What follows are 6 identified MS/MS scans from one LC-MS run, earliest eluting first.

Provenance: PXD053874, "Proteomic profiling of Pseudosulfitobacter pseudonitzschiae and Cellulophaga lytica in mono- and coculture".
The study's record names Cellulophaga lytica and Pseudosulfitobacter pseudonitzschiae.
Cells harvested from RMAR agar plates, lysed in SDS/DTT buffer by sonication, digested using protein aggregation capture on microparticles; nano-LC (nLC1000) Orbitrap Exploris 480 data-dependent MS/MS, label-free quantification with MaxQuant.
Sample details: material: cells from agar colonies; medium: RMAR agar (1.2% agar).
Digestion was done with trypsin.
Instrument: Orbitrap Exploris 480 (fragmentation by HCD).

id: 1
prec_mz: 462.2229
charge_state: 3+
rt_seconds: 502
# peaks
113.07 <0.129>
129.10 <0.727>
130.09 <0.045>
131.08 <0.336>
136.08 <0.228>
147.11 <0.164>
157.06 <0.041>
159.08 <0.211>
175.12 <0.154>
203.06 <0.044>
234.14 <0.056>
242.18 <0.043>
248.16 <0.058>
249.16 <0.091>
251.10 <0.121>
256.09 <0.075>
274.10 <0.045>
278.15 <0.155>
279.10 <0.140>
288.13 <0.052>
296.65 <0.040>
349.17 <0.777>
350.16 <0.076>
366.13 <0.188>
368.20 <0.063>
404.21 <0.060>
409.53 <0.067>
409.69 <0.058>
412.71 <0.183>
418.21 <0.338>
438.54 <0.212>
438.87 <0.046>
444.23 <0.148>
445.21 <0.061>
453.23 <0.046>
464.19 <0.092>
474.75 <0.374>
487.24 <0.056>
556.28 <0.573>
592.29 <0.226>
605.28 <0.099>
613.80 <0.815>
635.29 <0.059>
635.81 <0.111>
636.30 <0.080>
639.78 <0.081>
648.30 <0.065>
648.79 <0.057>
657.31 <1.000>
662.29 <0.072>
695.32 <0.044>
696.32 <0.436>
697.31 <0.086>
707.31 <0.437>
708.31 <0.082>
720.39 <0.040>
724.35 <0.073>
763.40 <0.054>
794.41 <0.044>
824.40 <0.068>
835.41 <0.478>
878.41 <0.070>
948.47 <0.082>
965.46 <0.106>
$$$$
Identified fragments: 657.31 [y(10)++], 613.80 [y(9)++], 349.17 [y(2)+], 556.28 [y(8)++], 835.41 [y(6)+], 707.31 [y(5)+], 474.75 [y(7)++], 418.21 [y(6)++], 131.08 [a(2)+], 136.08 [imm Y], 592.29 [y(4)+], 438.54 [y(10)+++], 159.08 [b(2)+], 366.13 [internal SDY], 175.12 [y(1)+], 279.10 [internal DY], 251.10 [internal DY-CO], 605.28 [y(9)-NH3++], 464.19 [y(3)+], 256.09 [b(3)-H2O+], 409.53 [y(9)+++], 648.30 [y(10)-H2O++], 409.69 [y(6)-NH3++], 648.79 [y(10)-NH3++], 288.13 [y(4)-NH3++], 274.10 [b(3)+], 203.06 [internal SD], 242.18 [internal IK], 296.65 [y(4)++]
Candidate: ASDYIKDKDC[+71.0371]R
Assignment confidence: 0.90

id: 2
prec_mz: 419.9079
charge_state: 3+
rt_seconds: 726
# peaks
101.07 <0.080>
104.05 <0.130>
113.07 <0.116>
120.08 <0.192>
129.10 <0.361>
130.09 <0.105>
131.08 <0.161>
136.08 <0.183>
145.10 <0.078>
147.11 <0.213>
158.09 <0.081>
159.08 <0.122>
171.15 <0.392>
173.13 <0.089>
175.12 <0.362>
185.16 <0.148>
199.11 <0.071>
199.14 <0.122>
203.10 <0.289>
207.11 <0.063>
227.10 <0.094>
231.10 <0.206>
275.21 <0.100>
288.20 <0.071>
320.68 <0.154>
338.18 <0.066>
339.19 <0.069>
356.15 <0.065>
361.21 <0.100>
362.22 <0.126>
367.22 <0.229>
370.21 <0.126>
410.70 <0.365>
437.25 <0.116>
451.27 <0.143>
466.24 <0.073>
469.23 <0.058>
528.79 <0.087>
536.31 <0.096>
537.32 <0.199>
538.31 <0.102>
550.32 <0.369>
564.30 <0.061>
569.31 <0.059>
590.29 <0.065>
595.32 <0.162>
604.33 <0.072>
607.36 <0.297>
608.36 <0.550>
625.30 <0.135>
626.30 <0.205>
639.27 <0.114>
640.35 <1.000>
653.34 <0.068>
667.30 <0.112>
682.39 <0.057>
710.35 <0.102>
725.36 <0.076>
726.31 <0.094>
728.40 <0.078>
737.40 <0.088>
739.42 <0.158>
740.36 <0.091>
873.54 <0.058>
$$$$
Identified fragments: 550.32 [y(9)++], 129.10 [y(1)-H2O+], 367.22 [y(9)+++], 147.11 [y(1)+], 131.08 [a(2)+], 159.08 [b(2)+], 130.09 [y(1)-NH3+], 275.21 [y(2)+], 873.54 [y(7)+]
Candidate: GTPEEIIKDKK
Assignment confidence: 0.90
PTMs: none
Chemical formula: C55H96N14O19
Precursor error: +3.4 ppm
Share of listed intensity explained: 17%
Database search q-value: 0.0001

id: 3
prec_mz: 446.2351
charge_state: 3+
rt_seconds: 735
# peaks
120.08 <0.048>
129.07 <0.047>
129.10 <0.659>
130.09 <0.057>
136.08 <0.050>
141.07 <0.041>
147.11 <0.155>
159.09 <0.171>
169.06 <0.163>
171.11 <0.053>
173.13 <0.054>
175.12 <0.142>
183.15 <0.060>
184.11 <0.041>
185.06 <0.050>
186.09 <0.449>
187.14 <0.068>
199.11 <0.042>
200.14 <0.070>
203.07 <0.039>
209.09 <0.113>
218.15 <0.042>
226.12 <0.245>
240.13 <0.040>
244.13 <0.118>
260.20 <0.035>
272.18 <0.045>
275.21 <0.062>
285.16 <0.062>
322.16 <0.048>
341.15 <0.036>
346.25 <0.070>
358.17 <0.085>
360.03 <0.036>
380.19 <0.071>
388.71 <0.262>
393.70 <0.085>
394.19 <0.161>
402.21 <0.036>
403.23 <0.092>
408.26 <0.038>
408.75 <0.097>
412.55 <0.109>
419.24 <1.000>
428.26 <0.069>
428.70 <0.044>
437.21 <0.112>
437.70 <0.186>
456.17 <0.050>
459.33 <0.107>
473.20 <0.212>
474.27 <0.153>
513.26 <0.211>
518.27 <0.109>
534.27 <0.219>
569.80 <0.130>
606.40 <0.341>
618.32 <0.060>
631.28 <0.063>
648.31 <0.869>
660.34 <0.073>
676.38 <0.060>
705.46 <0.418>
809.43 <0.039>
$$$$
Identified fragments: 513.26 [y(8)++], 175.12 [y(1)+], 569.80 [y(9)++], 412.55 [y(10)+++], 518.27 [y(4)+], 618.32 [y(10)++], 171.11 [a(2)+], 136.08 [imm Y], 199.11 [b(2)+], 809.43 [y(6)+]
Candidate: TPLSEYKTQNR
Assignment confidence: 0.90
PTMs: none
Chemical formula: C57H93N17O20
Precursor error: +3.9 ppm
Share of listed intensity explained: 11%
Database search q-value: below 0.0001
Probable second peptide in the scan: DKNDPFR, 2+, precursor 446.22. Ions: 244.13 [b(2)+], 358.17 [b(3)+], 419.24 [y(3)+], 473.20 [b(4)+], 534.27 [y(4)+], 648.31 [y(5)+]

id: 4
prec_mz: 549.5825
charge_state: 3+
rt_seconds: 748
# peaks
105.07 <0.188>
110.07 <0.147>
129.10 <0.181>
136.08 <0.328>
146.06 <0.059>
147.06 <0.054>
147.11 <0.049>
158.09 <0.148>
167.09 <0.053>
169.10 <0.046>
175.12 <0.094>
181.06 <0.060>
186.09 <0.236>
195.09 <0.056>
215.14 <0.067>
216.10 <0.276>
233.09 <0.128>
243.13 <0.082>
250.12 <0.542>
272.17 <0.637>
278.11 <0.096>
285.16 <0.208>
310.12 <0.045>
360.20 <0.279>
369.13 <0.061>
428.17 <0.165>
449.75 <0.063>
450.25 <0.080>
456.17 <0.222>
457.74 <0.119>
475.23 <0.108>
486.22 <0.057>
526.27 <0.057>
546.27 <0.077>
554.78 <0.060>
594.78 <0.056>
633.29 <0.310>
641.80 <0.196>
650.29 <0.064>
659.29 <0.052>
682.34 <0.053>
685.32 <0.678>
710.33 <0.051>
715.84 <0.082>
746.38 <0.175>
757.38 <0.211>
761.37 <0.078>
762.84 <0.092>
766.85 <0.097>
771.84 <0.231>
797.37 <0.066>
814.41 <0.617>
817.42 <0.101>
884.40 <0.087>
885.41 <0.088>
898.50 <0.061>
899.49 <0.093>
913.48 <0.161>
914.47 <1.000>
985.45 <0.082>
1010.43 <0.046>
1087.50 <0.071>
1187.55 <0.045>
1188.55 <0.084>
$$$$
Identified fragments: 914.47 [y(9)+], 685.32 [y(13)++], 250.12 [a(2)+], 136.08 [imm Y], 633.29 [y(6)+], 360.20 [y(3)+], 186.09 [internal GQ], 456.17 [internal SC[+71.0371]GH], 641.80 [y(12)++], 746.38 [y(7)+], 158.09 [y(1)-NH3+], 110.07 [imm H], 457.74 [y(9)++], 475.23 [y(4)+], 817.42 [y(8)+], 766.85 [y(14)++], 278.11 [b(2)+], 175.12 [y(1)+], 546.27 [y(5)+], 369.13 [internal C[+71.0371]GH], 554.78 [y(11)++], 526.27 [y(10)++], 195.09 [internal GH], 167.09 [internal GH-CO], 169.10 [internal PA]
Candidate: NYSC[+71.0371]GHPALSADGQR
Assignment confidence: 0.90
Probable second peptide in the scan: SQIETTTSDYDKEK, 3+, precursor 548.93. Ions: 147.11 [y(1)+], 216.10 [b(2)+], 682.34 [y(5)+], 797.37 [y(6)+], 884.40 [y(7)+], 985.45 [y(8)+], 1187.55 [y(10)+]

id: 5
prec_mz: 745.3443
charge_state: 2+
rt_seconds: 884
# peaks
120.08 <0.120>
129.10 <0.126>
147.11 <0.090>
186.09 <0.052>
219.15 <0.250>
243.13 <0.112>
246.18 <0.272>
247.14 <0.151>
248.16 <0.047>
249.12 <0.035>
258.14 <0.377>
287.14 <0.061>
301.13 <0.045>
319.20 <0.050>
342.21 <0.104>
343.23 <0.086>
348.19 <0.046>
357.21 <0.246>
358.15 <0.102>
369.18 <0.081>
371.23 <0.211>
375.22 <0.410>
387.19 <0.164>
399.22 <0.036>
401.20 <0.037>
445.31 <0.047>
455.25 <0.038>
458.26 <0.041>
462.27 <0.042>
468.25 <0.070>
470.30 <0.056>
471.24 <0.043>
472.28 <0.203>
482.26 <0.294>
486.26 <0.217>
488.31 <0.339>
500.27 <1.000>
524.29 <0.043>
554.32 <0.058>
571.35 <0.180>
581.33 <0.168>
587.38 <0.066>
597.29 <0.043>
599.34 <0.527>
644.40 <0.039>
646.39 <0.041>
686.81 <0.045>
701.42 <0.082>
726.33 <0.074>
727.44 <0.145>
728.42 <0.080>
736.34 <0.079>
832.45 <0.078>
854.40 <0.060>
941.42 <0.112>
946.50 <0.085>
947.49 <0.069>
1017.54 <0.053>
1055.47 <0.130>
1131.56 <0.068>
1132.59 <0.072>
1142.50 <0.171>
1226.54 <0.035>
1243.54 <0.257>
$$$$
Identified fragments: 482.26 [y(4)+], 1243.54 [y(11)+], 219.15 [a(2)+], 1142.50 [y(10)+], 247.14 [b(2)+], 1055.47 [y(9)+], 129.10 [y(1)-H2O+], 120.08 [imm F], 941.42 [y(8)+], 147.11 [y(1)+], 736.34 [precursor-H2O++], 726.33 [y(6)+], 854.40 [y(7)+], 319.20 [y(3)+], 248.16 [y(2)+], 348.19 [b(3)+], 686.81 [y(12)-H2O++], 597.29 [y(5)+]
Candidate: VFTSNSQEDYATK
Assignment confidence: 0.99
PTMs: none
Chemical formula: C64H96N16O25
Precursor error: +0.5 ppm
Share of listed intensity explained: 25%
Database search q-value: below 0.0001

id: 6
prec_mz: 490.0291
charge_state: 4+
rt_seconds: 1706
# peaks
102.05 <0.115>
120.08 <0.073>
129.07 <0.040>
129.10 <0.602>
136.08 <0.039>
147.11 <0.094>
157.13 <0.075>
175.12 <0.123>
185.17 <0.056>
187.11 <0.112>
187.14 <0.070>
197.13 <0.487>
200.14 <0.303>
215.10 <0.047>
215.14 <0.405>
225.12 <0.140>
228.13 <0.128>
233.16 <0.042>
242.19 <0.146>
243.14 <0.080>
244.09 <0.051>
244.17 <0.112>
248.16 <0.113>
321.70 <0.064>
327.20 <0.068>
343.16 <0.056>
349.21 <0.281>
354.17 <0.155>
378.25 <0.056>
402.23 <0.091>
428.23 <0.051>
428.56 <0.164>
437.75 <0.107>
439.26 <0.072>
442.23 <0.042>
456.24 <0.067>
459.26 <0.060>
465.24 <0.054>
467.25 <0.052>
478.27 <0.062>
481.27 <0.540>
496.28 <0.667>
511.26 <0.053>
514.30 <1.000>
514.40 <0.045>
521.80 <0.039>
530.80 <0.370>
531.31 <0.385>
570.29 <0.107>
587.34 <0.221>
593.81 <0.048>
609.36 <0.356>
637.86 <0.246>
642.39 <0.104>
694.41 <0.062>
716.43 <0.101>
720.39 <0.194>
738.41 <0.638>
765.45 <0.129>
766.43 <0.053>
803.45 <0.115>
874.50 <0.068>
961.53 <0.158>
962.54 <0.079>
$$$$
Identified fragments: 481.27 [y(9)++], 531.31 [y(4)+], 530.80 [y(10)++], 200.14 [a(2)+], 637.86 [y(12)++], 587.34 [y(11)++], 961.53 [y(9)+], 228.13 [b(2)+], 175.12 [y(1)+], 803.45 [y(7)+], 570.29 [b(5)+], 437.75 [y(8)++], 716.43 [y(6)+], 402.23 [y(7)++], 327.20 [b(3)+], 874.50 [y(8)+], 694.41 [y(13)++], 343.16 [internal VDQ], 442.23 [b(4)+], 521.80 [y(10)-H2O++]
Candidate: NIVDQITLVSASGKPMKR
Assignment confidence: 0.99
PTMs: none
Chemical formula: C84H149N25O26S
Precursor error: +2.4 ppm
Share of listed intensity explained: 31%
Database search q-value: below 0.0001
Probable second peptide in the scan: EIEIFTTK, 2+, precursor 490.77. Ions: 147.11 [y(1)+], 243.14 [b(2)+], 248.16 [y(2)+], 349.21 [y(3)+], 496.28 [y(4)+], 609.36 [y(5)+], 738.41 [y(6)+]